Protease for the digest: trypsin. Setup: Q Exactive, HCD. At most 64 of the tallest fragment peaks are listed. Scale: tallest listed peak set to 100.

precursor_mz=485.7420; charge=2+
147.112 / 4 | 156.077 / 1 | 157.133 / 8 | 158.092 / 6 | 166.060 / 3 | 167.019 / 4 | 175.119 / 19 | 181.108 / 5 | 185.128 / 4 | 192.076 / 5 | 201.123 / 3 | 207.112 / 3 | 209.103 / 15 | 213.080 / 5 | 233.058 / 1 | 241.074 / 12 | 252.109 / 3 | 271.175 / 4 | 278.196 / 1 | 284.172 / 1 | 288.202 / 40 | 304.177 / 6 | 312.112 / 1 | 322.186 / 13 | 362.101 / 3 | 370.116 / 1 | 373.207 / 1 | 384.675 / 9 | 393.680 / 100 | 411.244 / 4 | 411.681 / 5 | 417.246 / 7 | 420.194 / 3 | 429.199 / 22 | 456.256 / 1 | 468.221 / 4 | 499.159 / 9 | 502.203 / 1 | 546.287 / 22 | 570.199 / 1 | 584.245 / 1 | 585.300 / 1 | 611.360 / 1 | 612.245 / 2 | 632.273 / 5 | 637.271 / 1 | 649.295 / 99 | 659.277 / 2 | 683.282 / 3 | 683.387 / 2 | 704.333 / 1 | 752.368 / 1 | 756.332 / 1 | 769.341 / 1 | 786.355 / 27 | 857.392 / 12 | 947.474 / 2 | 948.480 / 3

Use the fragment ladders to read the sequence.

Precursor m/z = 485.7420, charge = 2+, neutral mass = 969.469 Da.

y ions read from the C-terminal end; the starting point is water plus a proton (19.018):
y1 175.119: +156.101 = R
y2 288.202: +113.083 = L/I
y3 417.246: +129.044 = E
y4 546.287: +129.041 = E
y5 649.295: +103.008 = C
y6 786.355: +137.060 = H
y7 857.392: +71.037 = A
The whole peptide (MH+) lies 113.08 above the last y ion, matching L/I

b series, N-terminal end first, starting from the mass of a proton (1.007):
b2 185.128: +184.121 = perhaps A + L/I (order unknown)
b3 322.186: +137.058 = H
b 683.282: +361.096 = residues left unassigned
How far from the last b ion to MH+ minus water? 269.18 = perhaps L/I + R (order unknown)

Spectrum assigned to LAHCEELR (calc. 969.470 Da). The masses do not tell L from I, so that choice is not read from the ladders.

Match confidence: 99%
Annotation: y6++ = 393.680, y5+ = 649.295, y2+ = 288.202, y6+ = 786.355, y4+ = 546.287, y7++ = 429.199, y1+ = 175.119, internal-AH = 209.103, b3+ = 322.186, internal-HC = 241.074, y7+ = 857.392, y6-H2O++ = 384.675, internal-HCEE = 499.159, a2+ = 157.133, y3+ = 417.246, b3-H2O+ = 304.177, y1-NH3+ = 158.092, internal-AH-CO = 181.108, internal-HC-CO = 213.080, y5-NH3+ = 632.273, y2-NH3+ = 271.175, b2+ = 185.128, internal-CEE = 362.101, b6+ = 683.282, y7-H2O++ = 420.194, internal-CE = 233.058, internal-HCE = 370.116, internal-AHC = 312.112